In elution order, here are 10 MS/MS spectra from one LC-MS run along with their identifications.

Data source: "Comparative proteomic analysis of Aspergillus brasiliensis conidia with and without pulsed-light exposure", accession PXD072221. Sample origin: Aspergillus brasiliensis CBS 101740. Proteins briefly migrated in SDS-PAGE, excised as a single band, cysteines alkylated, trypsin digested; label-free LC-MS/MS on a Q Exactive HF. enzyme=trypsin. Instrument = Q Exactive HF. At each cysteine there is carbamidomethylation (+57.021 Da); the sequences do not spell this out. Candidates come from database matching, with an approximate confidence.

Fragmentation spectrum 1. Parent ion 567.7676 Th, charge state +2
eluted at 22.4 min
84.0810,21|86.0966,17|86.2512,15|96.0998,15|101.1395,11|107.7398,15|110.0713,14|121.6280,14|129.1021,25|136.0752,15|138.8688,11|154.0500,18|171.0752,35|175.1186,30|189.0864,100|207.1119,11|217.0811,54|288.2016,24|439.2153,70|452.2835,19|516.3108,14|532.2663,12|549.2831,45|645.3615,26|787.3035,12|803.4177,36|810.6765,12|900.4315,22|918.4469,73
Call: SEDGTEVEIR
Conf.: 0.99
Other possibilities: none in contention
Mods: none; Error: +0.5 ppm; Intensity explained: 47%; Cleavages seen: 5 of 9; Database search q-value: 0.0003; From protein: Eukaryotic translation initiation factor 3 subunit F (ASPBRDRAFT_29199, A0A1L9URA3); Observed mass: 1133.521 Da; Residues the ladder does not order: S1-E2, G4-E6, V7-E8
What each peak is: L/I immonium 86.0966, y_1 175.1186, a_2 189.0864, b_2 217.0811, y_2 288.2016, y_4 516.3108, y_7 803.4177, y_8-18 900.4315, y_8 918.4469

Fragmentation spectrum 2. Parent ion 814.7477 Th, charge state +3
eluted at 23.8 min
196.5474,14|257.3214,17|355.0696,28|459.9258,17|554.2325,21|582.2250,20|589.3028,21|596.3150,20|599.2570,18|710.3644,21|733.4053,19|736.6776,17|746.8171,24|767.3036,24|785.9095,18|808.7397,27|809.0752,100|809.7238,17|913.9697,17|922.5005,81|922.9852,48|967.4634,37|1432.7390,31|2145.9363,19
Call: QGEFHPSVKPTGPLEQGGHQVGR
Conf.: 0.90
Other possibilities: none in contention
Mods: none; Error: +0.5 ppm; Intensity explained: 58%; Cleavages seen: 6 of 22; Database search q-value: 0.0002; From protein: Uncharacterized protein (ASPBRDRAFT_452865, A0A1L9US92); Observed mass: 2441.221 Da; Residues the ladder does not order: Q1-H5, P6-K9, P10-G12, P13-L14, E15-Q16, H19-R23
What each peak is: b_5-17 582.2250, y_11^2 589.3028, y_5 596.3150, b_5 599.2570, y_7 710.3644, parent-18^3 808.7397, parent-17^3 809.0752, y_18-17^2 913.9697, y_18^2 922.5005, y_9 967.4634, y_14 1432.7390

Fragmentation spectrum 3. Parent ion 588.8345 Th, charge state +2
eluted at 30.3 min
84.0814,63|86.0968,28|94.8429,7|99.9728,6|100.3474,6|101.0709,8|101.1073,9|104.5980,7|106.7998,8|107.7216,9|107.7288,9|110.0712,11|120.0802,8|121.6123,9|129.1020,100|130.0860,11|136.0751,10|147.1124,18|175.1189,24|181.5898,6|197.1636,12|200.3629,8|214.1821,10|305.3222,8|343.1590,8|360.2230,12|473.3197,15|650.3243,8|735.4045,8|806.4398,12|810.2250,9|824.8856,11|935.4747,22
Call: KLEAFVENVK
Conf.: 0.99
Other possibilities: none in contention
Mods: none; Error: -0.5 ppm; Intensity explained: 60%; Cleavages seen: 5 of 9; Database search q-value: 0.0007; From protein: VWFA domain-containing protein (ASPBRDRAFT_132023, A0A1L9UBC7); Observed mass: 1175.654 Da; Residues the ladder does not order: K1-L2, F5-E7, N8-V9
What each peak is: K-17 immonium 84.0814, L/I immonium 86.0968, a_1 101.1073, F immonium 120.0802, y_1-18 129.1020, y_1-17 130.0860, y_1 147.1124, int(VEN) 343.1590, y_3 360.2230, y_6 735.4045, y_7 806.4398, y_8 935.4747

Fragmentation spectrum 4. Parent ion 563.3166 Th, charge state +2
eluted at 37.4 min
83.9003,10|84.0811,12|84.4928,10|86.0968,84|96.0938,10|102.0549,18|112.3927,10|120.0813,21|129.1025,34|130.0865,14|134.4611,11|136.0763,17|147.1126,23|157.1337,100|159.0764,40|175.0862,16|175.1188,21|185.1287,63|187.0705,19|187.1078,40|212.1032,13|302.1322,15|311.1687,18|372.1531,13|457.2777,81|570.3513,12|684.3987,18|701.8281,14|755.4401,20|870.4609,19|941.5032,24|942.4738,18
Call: ALADANIPNVK
Conf.: 0.99
Other possibilities: none in contention
Mods: none; Error: -0.3 ppm; Intensity explained: 72%; Cleavages seen: 7 of 10; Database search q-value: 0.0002; From protein: Clp R domain-containing protein (ASPBRDRAFT_442369, A0A1L9URA5); Observed mass: 1124.619 Da; Residues the ladder does not order: A1-L2, P8-V10
What each peak is: K-17 immonium 84.0811, L/I immonium 86.0968, y_1-18 129.1025, y_1-17 130.0865, y_1 147.1126, a_2 157.1337, int(AD-28) 159.0764, b_2 185.1287, int(AD) 187.0705, int(PN) 212.1032, int(PNV) 311.1687, int(ADAN) 372.1531, y_4 457.2777, y_5 570.3513, y_6 684.3987, y_7 755.4401, y_8 870.4609, y_9 941.5032

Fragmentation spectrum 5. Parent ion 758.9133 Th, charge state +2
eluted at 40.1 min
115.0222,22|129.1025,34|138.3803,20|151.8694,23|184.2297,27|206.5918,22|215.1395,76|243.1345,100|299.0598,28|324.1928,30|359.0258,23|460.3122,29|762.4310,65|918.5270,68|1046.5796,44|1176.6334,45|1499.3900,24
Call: ELVEQGVSSQTIVK
Conf.: 0.90
Other possibilities: none in contention
Mods: none; Error: -1.6 ppm; Intensity explained: 65%; Cleavages seen: 5 of 13; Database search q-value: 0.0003; From protein: T-complex protein 1 subunit eta (ASPBRDRAFT_44947, A0A1L9UGA7); Observed mass: 1515.812 Da; Residues the ladder does not order: E1-L2, V3-E4, G6-V7, S8-Q10, T11-K14
What each peak is: y_1-18 129.1025, a_2 215.1395, b_2 243.1345, b_3-18 324.1928, y_4 460.3122, y_7 762.4310, y_9 918.5270, y_10 1046.5796

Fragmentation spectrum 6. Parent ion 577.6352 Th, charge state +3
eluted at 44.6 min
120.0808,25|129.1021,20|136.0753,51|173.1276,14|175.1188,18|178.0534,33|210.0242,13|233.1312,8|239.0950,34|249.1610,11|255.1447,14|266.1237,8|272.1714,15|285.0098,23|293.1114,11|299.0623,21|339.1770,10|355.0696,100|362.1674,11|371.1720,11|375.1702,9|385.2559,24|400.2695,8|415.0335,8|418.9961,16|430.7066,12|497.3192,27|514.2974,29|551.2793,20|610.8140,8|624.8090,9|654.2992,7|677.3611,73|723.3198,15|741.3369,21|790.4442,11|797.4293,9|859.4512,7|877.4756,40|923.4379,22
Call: M(ox)LQHQSISIYELPR
Conf.: 0.99
Other possibilities: none in contention
Mods: oxidation on M1; Error: +0.9 ppm; Intensity explained: 47%; Cleavages seen: 9 of 13; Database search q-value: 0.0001; From protein: Eukaryotic translation initiation factor 3 subunit B (PRT1, A0A1L9UT52); Observed mass: 1729.884 Da; Residues the ladder does not order: M1-Q5
What each peak is: Y immonium 136.0753, y_1 175.1188, a_2 233.1312, y_2-17 255.1447, int(QH) 266.1237, y_2 272.1714, int(YE) 293.1114, b_6-18^2 362.1674, b_6^2 371.1720, y_3 385.2559, y_4 514.2974, b_5 654.2992, y_5 677.3611, b_6-18 723.3198, b_6 741.3369, y_6 790.4442, y_7 877.4756, b_8-18 923.4379

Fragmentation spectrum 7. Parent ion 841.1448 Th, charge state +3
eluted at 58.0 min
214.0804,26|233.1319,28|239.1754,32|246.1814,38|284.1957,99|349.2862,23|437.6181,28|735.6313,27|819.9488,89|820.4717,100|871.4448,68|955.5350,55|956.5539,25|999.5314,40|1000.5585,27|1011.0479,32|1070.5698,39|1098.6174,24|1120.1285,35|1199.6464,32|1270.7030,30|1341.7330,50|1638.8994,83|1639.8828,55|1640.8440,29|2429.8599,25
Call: VAIVTQGTLPTVAATVKPNGEVEVK
Conf.: 0.90
Other possibilities: none in contention
Mods: none; Error: -1.5 ppm; Intensity explained: 56%; Cleavages seen: 10 of 24; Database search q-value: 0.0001; From protein: Adenosine kinase (ASPBRDRAFT_46885, A0A1L9UAH6); Observed mass: 2520.413 Da; Residues the ladder does not order: V1-I3, V4-Q6, G7-L9, P10-V12, P18-E23, V24-K25
What each peak is: y_2 246.1814, b_3 284.1957, y_16^2 819.9488, y_8 871.4448, y_19^2 955.5350, y_9 999.5314, y_20-17^2 1011.0479, y_10 1098.6174, y_11 1199.6464, y_12 1270.7030, y_13 1341.7330, y_16 1638.8994

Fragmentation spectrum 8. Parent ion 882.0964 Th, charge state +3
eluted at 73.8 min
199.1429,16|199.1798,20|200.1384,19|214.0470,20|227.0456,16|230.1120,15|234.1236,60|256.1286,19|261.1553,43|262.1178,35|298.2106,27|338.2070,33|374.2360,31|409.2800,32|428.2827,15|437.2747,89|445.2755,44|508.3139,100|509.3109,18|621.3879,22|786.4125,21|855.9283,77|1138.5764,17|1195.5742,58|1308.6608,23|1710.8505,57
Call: NFDTTQNIPSAFIGTNHYFLTSR
Conf.: 0.90
Other possibilities: none in contention
Mods: none; Error: -1.7 ppm; Intensity explained: 38%; Cleavages seen: 5 of 22; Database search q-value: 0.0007; From protein: Uncharacterized protein (ASPBRDRAFT_123856, A0A1L9UM59); Observed mass: 2643.267 Da; Residues the ladder does not order: N1-F2, D3-I8, P9-F12, G14-H17, Y18-R23
What each peak is: a_2 234.1236, int(PSA) 256.1286, b_2 262.1178, y_6 786.4125, y_15^2 855.9283, y_10 1195.5742, y_11 1308.6608, y_15 1710.8505

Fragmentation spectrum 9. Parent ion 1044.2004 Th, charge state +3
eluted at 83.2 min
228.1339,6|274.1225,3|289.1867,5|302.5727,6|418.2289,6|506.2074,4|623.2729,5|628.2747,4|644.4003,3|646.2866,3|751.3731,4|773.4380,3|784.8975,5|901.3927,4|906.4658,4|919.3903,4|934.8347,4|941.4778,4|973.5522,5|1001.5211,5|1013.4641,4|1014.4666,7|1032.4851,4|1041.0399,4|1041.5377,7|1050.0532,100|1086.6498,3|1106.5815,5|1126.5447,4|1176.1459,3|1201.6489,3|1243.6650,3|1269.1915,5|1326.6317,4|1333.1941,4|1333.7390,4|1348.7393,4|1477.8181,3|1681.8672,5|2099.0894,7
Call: GIGADTMCLIPPANQDKFDITVELIEAAK
Conf.: 0.90
Other possibilities: none in contention
Mods: only the fixed ones; Error: +2.2 ppm; Intensity explained: 76%; Cleavages seen: 13 of 28; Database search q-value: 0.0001; From protein: NmrA-like domain-containing protein (ASPBRDRAFT_208055, A0A1L9UF33); Observed mass: 3129.579 Da; Residues the ladder does not order: G1-G3, A4-M7, C8-L9, P12-K17, T21-V22, A27-K29
What each peak is: b_3 228.1339, int(CL) 274.1225, y_3 289.1867, y_4 418.2289, int(TMCL) 506.2074, int(PPANQD) 623.2729, b_7-18 628.2747, y_6 644.4003, b_7 646.2866, y_7 773.4380, b_9-18 901.3927, b_9 919.3903, y_9 973.5522, y_18^2 1001.5211, b_10-18 1014.4666, b_10 1032.4851, y_19-18^2 1041.0399, y_19-17^2 1041.5377, y_19^2 1050.0532, y_10 1086.6498, y_20^2 1106.5815, y_11 1201.6489, y_12 1348.7393, y_19 2099.0894

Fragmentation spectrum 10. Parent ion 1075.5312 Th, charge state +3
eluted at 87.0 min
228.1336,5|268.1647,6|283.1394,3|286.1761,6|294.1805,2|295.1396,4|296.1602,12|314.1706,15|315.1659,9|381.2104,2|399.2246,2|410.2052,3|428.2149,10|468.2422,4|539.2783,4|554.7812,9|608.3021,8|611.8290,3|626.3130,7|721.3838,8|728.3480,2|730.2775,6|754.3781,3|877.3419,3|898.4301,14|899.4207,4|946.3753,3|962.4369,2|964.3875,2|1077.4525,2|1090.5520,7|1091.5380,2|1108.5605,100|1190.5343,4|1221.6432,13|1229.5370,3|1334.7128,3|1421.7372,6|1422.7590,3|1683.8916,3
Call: (ac)-ASINPTLSTPANCTADFSLIPIGSQSASFSK
Conf.: 0.90
Other possibilities: none in contention
Mods: acetylation on the N-terminus; Error: +0.3 ppm; Intensity explained: 86%; Cleavages seen: 13 of 30; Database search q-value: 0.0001; From protein: Thiamine-binding protein domain-containing protein (ASPBRDRAFT_37067, A0A1L9V1Q7); Observed mass: 3223.572 Da; Residues the ladder does not order: A1-I3, P5-T6, L7-A15, D16-F17, P21-I22, G23-S24, Q25-S26, F29-K31
What each peak is: int(IN) 228.1336, int(PIG) 268.1647, int(PAN) 283.1394, a_3 286.1761, b_3-18 296.1602, b_3 314.1706, int(SIN) 315.1659, y_3 381.2104, int(PTLS) 399.2246, b_4-18 410.2052, b_4 428.2149, y_4 468.2422, y_5 539.2783, y_11^2 554.7812, b_6-18 608.3021, b_6 626.3130, b_7-18 721.3838, y_7 754.3781, y_9 898.4301, y_11-18 1090.5520, y_11-17 1091.5380, y_11 1108.5605, y_12 1221.6432, y_13 1334.7128, y_14 1421.7372, y_16 1683.8916